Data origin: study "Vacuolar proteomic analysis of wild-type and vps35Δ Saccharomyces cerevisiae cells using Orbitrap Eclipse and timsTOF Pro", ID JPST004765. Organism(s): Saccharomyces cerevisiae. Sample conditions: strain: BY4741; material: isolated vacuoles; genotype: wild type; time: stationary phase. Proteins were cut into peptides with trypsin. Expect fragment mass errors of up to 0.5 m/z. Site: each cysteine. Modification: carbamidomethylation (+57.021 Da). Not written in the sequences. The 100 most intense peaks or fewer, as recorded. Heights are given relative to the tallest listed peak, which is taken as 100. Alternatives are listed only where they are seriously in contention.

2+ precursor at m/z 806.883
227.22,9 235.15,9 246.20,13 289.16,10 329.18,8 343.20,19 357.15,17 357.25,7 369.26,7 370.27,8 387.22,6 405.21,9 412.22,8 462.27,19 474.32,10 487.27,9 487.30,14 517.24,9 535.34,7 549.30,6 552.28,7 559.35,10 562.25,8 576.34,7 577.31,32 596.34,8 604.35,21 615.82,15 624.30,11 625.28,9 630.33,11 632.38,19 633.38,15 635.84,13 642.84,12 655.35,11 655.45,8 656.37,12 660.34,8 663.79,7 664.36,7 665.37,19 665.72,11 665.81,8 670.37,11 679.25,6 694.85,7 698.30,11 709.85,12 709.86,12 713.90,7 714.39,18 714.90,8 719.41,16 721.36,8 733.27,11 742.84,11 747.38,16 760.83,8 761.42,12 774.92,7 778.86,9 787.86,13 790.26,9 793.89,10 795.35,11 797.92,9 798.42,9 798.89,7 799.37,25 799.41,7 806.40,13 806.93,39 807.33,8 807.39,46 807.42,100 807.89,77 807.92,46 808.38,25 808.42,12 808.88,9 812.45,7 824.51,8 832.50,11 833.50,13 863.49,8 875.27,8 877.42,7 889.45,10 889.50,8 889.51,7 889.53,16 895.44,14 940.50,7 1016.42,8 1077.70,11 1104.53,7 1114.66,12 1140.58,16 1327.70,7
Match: ADVGFSM[+15.9949]GISGTEVAR
Conf.: confident
Alternatives: none
Modified residues: oxidation on M7
Molecular formula: C67H109N19O25S
Monoisotopic mass: 1611.7563 Da
Intensity explained: 14%
Bond coverage: 11 of 15
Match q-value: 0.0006
Taxon: Saccharomyces cerevisiae
Termini: one end was not made by the enzyme
Residues whose order the peaks leave open: A1-D2, G11-T12, E13-V14, A15-R16
Labelled peaks: 246.20 y2; 474.32 y4; 632.38 y6; 719.41 y7; 832.50 y8; 889.53 y9; 562.25 y11^2+; 635.84 y12^2+; 1327.70 y13; 664.36 y13^2+; 713.90 y14^2+; 343.20 b4; 577.31 b6; 549.30 a6; 797.92 precursor-18^2+